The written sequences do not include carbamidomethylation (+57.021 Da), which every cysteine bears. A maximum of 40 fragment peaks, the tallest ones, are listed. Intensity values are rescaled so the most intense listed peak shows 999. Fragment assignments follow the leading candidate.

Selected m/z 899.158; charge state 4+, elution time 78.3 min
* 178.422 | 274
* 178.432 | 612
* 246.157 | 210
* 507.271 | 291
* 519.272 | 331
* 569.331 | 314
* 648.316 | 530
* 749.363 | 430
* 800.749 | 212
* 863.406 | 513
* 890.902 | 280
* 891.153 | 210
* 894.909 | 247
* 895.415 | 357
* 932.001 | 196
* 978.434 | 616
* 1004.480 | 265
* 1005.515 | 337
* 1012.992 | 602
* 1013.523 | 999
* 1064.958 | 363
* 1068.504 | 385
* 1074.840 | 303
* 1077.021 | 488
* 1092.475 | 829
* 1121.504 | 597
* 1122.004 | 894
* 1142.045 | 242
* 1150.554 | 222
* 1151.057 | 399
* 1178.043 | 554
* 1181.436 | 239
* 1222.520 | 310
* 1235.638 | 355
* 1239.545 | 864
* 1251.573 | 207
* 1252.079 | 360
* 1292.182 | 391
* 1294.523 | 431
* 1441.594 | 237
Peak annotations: y2 +AR (246.157); y4 +CL (519.272); y5 +E (648.316); y6 +T (749.363); y7 +N (863.406); y8 +D (978.434); y9 +N (1092.475); y10 +F (1239.545); y17++ (1012.992); y18++ +Q (1077.021); y19++ +F (1150.554); b10 (1181.436); b11 +L (1294.523); b12 +F (1441.594); b18++ (1064.958); b19++ +L (1121.504); b20++ +L (1178.043); b21++ +F (1251.573); y10-NH3 (1222.520); y17-NH3++ (1004.480); y18-NH3++ (1068.504); y19-NH3++ (1142.045); precursor-NH3++++ (894.909); b19++ 13C (1122.004); y19++ 13C (1151.057); b21++ 13C (1252.079)
Ranked matches: {"NGSDCPDKFCLFQSETKNLLFNDNTECLAR": "90%"}
Formula: C151H233N43O53S3 | Theoretical neutral mass: 3592.6021 Da | Matched intensity: 69% | Bond coverage: 14 of 29 | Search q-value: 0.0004 | Protein match: Lactotransferrin (LTF, P02788) | Organism: Homo sapiens | Precursor neutral mass: 3592.603 Da | Stretches of unproven order: N1-C10, S14-N18, C27-L28, A29-R30

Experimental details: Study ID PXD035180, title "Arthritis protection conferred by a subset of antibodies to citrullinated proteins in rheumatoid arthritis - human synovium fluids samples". The sample was sourced from Homo sapiens. The sample: material: synovial fluid, immunoprecipitated; clinical group: rheumatoid arthritis. Peptides were generated by digestion with trypsin. Fragmentation by HCD; spectra measured on Orbitrap Fusion Lumos.